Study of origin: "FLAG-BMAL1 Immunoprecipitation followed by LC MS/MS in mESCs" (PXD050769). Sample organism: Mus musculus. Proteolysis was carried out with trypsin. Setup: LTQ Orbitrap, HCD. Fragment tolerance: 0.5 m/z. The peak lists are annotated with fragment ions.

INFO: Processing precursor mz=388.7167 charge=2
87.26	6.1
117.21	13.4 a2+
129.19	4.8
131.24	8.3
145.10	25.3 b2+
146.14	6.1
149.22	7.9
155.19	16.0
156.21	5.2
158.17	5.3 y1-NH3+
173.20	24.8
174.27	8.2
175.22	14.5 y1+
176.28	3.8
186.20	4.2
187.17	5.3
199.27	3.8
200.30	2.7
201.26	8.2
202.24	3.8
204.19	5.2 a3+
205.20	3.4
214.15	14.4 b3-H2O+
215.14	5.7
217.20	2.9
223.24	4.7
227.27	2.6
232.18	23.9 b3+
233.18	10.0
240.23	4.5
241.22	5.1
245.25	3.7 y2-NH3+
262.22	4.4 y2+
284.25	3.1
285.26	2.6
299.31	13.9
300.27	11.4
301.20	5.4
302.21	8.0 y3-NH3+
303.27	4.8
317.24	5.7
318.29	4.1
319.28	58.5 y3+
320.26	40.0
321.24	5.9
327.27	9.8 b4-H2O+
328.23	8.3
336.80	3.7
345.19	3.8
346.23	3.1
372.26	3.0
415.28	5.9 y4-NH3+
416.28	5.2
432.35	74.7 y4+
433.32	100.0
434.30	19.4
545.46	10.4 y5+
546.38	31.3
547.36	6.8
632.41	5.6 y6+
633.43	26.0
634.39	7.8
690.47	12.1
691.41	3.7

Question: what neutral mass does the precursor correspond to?
Neutral mass: 775.419 Da; formula: (m/z − 1.00728) × 2.

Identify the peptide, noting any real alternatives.
SGSIIGSR
Confidence: good